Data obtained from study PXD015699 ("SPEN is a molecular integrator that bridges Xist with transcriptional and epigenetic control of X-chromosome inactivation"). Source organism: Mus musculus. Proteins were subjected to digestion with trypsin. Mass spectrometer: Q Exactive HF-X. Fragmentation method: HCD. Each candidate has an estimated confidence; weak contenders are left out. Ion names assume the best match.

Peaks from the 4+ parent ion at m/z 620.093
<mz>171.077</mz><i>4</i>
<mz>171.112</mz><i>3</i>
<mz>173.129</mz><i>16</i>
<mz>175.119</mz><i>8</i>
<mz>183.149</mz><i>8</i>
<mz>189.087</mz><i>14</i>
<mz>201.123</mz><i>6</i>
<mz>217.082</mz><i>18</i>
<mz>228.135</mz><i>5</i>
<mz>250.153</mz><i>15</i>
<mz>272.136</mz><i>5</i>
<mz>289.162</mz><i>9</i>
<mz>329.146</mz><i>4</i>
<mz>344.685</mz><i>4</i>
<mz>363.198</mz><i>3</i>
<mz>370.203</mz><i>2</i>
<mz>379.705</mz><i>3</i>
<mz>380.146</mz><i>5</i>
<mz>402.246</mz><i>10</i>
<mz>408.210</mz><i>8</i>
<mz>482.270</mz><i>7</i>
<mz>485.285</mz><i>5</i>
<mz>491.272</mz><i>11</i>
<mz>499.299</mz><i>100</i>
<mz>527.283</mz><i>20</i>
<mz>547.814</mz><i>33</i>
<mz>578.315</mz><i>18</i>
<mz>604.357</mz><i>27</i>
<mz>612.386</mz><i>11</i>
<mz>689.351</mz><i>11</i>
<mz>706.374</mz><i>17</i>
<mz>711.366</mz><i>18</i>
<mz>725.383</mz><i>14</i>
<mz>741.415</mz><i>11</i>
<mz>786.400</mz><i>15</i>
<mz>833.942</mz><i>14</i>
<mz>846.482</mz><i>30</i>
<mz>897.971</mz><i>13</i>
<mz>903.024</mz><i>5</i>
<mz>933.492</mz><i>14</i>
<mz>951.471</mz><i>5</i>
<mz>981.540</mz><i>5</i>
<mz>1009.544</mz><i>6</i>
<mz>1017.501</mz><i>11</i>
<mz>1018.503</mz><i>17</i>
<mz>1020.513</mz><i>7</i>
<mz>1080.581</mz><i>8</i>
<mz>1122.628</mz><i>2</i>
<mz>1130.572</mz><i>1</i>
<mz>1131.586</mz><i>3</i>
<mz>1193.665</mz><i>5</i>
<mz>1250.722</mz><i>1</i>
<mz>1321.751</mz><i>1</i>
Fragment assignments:
int. LG	171.112
y1	175.119
a2	189.087
b2	217.082
int. LGG	228.135
y5(2+)	250.153
y3-17	272.136
y3	289.162
int. AEQ	329.146
y4	402.246
y5-17	482.270
y5	499.299
b10(2+)	527.283
y6	612.386
y14(2+)	741.415
b7	786.400
b15(2+)	833.942
y16(2+)	846.482
b16(2+)	897.971
y17(2+)	903.024
b17(2+)	933.492
y21-17(2+)	1122.628
Best candidate: SEAEQKLPLGTRLDQQALPLGGR
Probability: 0.99
PTMs: none | Chemical formula: C106H181N33O35 | Matched intensity: 54%